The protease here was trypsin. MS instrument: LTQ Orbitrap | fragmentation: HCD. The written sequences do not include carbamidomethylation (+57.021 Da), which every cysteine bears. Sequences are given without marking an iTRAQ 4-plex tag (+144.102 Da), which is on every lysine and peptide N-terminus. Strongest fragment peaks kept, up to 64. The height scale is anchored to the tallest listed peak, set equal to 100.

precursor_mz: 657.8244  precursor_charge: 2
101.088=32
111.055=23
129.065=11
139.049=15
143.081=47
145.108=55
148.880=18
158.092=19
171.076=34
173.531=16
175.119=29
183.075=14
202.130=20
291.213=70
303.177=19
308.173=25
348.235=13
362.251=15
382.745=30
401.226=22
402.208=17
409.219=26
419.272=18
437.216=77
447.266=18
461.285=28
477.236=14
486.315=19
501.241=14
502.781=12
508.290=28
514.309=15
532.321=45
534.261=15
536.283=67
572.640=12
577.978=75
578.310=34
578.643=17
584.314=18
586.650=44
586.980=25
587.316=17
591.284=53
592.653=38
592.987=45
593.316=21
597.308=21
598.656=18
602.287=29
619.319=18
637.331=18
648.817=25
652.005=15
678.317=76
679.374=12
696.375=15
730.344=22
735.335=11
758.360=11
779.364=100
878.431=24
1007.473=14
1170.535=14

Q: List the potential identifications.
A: YEVTSGGGGTSR
Match confidence: 99%

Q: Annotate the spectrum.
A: 779.364 (y9), 437.216 (b2), 678.317 (y8), 536.283 (b3), 145.108 (whole tag), 591.284 (y7), 175.119 (y1), 508.290 (a3), 409.219 (a2), 308.173 (b1), 648.817 (precursor-18^2), 878.431 (y10), 158.092 (y1-17), 637.331 (b4), 619.319 (b4-18), 402.208 (y4-18), 534.261 (y6), 477.236 (y5), 1007.473 (y11)

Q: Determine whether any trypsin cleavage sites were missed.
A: The peptide contains none.

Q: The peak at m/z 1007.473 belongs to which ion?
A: For m/z 1007.473, the assignment is y11: the last 11 residues (EVTSGGGGTSR), charge 1+.